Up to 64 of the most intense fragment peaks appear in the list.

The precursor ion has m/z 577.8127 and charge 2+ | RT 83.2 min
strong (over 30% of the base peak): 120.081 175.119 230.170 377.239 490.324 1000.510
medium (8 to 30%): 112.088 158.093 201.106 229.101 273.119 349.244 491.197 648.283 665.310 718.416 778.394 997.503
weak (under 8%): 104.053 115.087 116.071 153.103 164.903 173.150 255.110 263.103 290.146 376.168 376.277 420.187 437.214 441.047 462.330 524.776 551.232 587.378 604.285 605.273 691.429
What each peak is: y1 at 175.119; y2 at 290.146; y3 at 437.214; y5 at 665.310; y6 at 778.394; b1 at 377.239; b2 at 490.324; b3 at 587.378; b4 at 718.416; y1-NH3 at 158.093; y2-NH3 at 273.119; y3-NH3 at 420.187; y4-NH3 at 551.232; y5-NH3 at 648.283; a1 at 349.244; a2 at 462.330; PM-CO internal at 201.106; PM internal at 229.101; FD internal at 263.103; PMF internal at 376.168; PMFD internal at 491.197; immonium M at 104.053; immonium R-NH3 at 112.088; immonium F at 120.081; whole tag at 230.170
Best hit: [TMT6plex]-FLPMFDR, almost certain
Modifications: a TMT 6/10/11-plex tag on the N-terminus | Calculated monoisotopic mass: 1153.6157 Da | Error: -4.2 ppm | Explained intensity: 84% | Bond coverage: 6 of 6 | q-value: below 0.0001 | Organism: Danio rerio | Precursor neutral mass: 1153.611 Da | Order taken from the database: none

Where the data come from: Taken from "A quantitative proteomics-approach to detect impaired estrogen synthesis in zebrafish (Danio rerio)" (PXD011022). The specimen is from Danio rerio. Sample conditions: material: testis; time: 21 days exposure. Cleavage enzyme: trypsin. The data come from Q Exactive.